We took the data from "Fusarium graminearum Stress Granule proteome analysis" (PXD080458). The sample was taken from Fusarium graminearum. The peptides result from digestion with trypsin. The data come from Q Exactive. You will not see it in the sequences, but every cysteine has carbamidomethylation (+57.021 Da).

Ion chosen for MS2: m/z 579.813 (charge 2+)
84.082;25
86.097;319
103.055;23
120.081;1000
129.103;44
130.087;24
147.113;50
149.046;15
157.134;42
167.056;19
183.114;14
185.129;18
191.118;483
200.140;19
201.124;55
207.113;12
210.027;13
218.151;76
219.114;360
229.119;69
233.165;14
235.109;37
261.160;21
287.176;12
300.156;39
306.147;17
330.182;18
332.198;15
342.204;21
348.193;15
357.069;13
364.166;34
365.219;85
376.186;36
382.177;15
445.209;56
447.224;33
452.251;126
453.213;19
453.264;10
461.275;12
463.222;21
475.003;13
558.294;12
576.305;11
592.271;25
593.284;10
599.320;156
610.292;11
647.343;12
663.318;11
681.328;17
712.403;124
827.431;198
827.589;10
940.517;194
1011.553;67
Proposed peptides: {"FALDIFSFAK": "confident"}
Modifications: none; Intensity explained: 92%; Backbone bonds with an ion: 9 of 9; Species: Gibberella zeae
Annotated peaks: [(147.113, "y1 +K"), (218.151, "y2 +A"), (365.219, "y3 +F"), (452.251, "y4 +S"), (599.320, "y5 +F"), (712.403, "y6 +I"), (827.431, "y7 +D"), (940.517, "y8 +L"), (1011.553, "y9 +A"), (219.114, "b2 +FA"), (332.198, "b3 +L"), (447.224, "b4 +D"), (129.103, "y1-H2O"), (130.087, "y1-NH3"), (200.140, "y2-H2O"), (201.124, "y2-NH3"), (348.193, "y3-NH3"), (191.118, "a2"), (157.134, "AL-CO internal"), (185.129, "AL internal"), (207.113, "FS-CO internal"), (229.119, "LD internal"), (233.165, "IF-CO internal"), (235.109, "FS internal"), (261.160, "IF internal"), (300.156, "ALD internal"), (306.147, "SFA internal"), (342.204, "LDI internal"), (364.166, "FSF-H2O internal"), (376.186, "DIF internal"), (382.177, "FSF internal"), (453.213, "FSFA internal"), (463.222, "DIFS internal"), (84.082, "immonium K-NH3"), (86.097, "immonium L/I"), (120.081, "immonium F")]